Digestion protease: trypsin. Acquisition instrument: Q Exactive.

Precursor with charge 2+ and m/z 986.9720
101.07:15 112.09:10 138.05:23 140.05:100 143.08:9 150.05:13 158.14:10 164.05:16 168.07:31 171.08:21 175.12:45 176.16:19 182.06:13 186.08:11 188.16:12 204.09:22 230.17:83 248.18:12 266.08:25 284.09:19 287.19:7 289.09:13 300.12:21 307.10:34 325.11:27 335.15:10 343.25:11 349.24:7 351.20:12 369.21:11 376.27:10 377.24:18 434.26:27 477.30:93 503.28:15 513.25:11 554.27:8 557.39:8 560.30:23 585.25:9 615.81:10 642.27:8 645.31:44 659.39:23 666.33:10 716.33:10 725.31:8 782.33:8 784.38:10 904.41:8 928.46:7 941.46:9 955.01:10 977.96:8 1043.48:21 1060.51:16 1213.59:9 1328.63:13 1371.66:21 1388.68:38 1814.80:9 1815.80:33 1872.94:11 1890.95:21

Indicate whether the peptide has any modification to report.
Yes, this peptide carries a TMT 6/10/11-plex tag on the N-terminus, trioxidation on C3, carbamidomethylation on C8 and carbamidomethylation on C14.

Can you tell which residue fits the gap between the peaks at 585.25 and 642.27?
That is a gap of 57.02, so it matches glycine (G) (residue mass 57.02).

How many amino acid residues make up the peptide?
15 residues in total.

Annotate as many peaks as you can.
ion	m/z
imm. R-NH3	112.09
y1	175.12
intact tag	230.17
y2	335.15
a1	349.24
b1	377.24
b2	434.26
b3	585.25
y10++	615.81
b4	642.27
y5	645.31
y11++	666.33
b5-H2O	725.31
b6-H2O	782.33
y6-NH3	784.38
precursor-H2O++	977.96
y8-NH3	1043.48
y8	1060.51
y10-NH3	1213.59
b10	1328.63
y12-NH3	1371.66
y12	1388.68

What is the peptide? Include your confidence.
1. (tmt)-FGC(triox)GTGIC(cam)VRPNVC(cam)R, 90%

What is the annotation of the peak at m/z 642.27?
The signal at m/z 642.27 is annotated b4: the first 4 residues (FGCG), charge 1+.

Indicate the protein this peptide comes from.
EGF-like domain-containing protein (NEMVEDRAFT_v1g24372, A7SBY7), residues 32 to 46.